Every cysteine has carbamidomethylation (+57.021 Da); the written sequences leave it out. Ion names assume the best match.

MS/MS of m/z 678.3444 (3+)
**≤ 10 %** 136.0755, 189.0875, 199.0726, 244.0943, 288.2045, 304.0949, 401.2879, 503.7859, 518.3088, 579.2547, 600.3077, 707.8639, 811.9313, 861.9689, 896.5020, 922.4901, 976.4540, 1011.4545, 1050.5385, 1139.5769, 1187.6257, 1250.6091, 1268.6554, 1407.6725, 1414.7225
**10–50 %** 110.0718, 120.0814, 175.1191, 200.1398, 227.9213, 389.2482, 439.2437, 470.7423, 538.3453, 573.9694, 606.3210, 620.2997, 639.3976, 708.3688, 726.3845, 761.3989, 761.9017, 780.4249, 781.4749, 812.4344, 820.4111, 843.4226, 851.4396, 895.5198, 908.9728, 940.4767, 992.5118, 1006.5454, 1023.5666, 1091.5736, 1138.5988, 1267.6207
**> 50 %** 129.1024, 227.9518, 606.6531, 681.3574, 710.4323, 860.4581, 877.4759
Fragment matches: 175.12 y1 +R, 288.20 y2 +L, 389.25 y3 +T, 681.36 y5 +YE, 780.42 y6 +V, 877.48 y7 +P, 439.24 y7 2+, 992.51 y8 +D, 1091.57 y9 +V, 761.40 y14 2+, 811.93 y15 2+ +T, 860.46 y16 2+ +P, 573.97 y16 3+, 908.97 y17 2+ +P, 606.32 y17 3+, 851.44 y16-H2O 2+, 199.07 b2-H2O, 189.09 a2, 136.08 immonium Y, 606.65 y17 3+ isotope, 761.90 y14 2+ isotope
Interpretation: ESPPTGTSGKVDPVYETLR
Conf.: 99%
Calculated mass: 2032.0113 Da
Explained intensity: 43%
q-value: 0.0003

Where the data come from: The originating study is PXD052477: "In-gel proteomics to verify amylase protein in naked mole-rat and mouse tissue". Species listed for the study: Mus musculus and Heterocephalus glaber. Experimental condition: extract: in-gel tryptic digest. The protease here was trypsin. For these measurements the instrument was Orbitrap Exploris 480 and fragmentation was done by HCD.